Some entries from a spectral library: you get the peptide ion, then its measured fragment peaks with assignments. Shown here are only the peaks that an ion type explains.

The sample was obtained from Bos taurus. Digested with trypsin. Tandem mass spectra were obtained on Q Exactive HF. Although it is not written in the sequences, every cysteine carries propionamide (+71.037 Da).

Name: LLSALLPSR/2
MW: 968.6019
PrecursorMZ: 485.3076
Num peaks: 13
70.066 26 imm P
86.097 100 imm L/I
157.097 7 internal PS-28
173.129 3 internal LS-28
175.119 7 y1
185.092 6 internal PS
199.180 32 a2
201.123 6 internal LS
227.175 12 b2
342.176 4 y3-17
359.203 12 y3
585.369 9 y5
743.440 26 y7
Conf.: 98%

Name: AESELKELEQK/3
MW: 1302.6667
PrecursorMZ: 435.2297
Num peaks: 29
101.071 9 imm Q
102.055 61 imm E
129.102 100 y1-18
130.086 18 y1-17
147.113 39 y1
173.092 93 a2
201.087 37 b2
257.160 10 y2-18
258.144 29 y2-17
275.171 17 y2
330.165 4 internal SEL
372.175 4 internal ELE
386.201 8 y3-18
387.721 9 y6^2
404.212 7 y3
444.263 25 y7^2
458.262 3 internal SELK
499.776 8 y8-18^2
500.275 16 y4-17
517.298 13 y4
543.296 4 y9-18^2
543.787 7 y9-17^2
552.301 53 y9^2
607.816 20 y10-18^2
616.821 15 y10^2
628.326 7 y5-18
646.341 24 y5
774.437 23 y6
887.520 13 y7
Conf.: 99%

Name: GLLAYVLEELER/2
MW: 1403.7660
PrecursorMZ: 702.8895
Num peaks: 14
102.055 29 imm E
136.075 75 imm Y
143.118 34 a2
171.113 63 b2
175.119 62 y1
284.196 71 b3
327.238 20 a4
355.233 32 b4
546.289 26 y4
675.330 39 y5
788.416 76 y6
887.485 79 y7
1050.535 100 y8
1121.580 53 y9
Conf.: 99%